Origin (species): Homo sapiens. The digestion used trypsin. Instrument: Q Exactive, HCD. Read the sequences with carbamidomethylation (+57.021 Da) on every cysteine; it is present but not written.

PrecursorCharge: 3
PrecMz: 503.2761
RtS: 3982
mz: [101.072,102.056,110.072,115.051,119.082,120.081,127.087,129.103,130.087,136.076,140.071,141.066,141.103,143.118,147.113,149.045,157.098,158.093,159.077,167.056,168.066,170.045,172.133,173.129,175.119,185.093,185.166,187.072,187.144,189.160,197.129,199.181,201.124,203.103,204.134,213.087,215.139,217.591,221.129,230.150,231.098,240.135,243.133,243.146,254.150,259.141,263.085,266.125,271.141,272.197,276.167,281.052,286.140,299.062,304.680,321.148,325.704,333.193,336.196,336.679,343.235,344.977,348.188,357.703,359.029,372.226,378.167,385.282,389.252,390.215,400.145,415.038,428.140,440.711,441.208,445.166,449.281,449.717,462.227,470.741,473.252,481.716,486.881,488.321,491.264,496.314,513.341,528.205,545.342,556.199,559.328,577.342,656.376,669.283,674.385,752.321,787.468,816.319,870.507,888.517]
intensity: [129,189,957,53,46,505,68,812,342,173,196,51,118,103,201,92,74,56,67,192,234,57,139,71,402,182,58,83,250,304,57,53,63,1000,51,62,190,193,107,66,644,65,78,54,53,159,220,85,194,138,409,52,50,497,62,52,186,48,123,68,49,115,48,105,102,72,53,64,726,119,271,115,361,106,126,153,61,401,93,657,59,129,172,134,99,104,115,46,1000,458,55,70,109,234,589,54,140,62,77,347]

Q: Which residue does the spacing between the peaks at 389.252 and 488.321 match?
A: The two peaks differ by 99.069; this matches valine (V), residue mass 99.068.

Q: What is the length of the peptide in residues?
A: Residue count: 12.

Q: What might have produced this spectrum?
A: TEFK[GG]TLEGVITR (prob. 0.99)

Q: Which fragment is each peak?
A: 102.056 is E immonium, 120.081 is F immonium, 158.093 is y1-NH3, 175.119 is y1, 203.103 is a2, 213.087 is b2-H2O, 231.098 is b2, 259.141 is y2-NH3, 276.167 is y2, 286.140 is internal-EGV, 372.226 is y3-NH3, 378.167 is b3, 389.252 is y3, 473.252 is internal-FK[GG]T-H2O, 488.321 is y4, 491.264 is internal-FK[GG]T, 545.342 is y5, 656.376 is y6-H2O, 674.385 is y6, 787.468 is y7, 870.507 is y8-H2O, 888.517 is y8

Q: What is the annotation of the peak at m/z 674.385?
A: The peak at m/z 674.385 belongs to y6, i.e. the last 6 residues (EGVITR), charge 1+.

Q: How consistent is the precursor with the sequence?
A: The m/z should be 503.2753 in theory, so the error is +1.5 ppm.

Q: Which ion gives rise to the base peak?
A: Identity of m/z 203.103: a2 - the first 2 residues (TE), charge 1+, minus CO.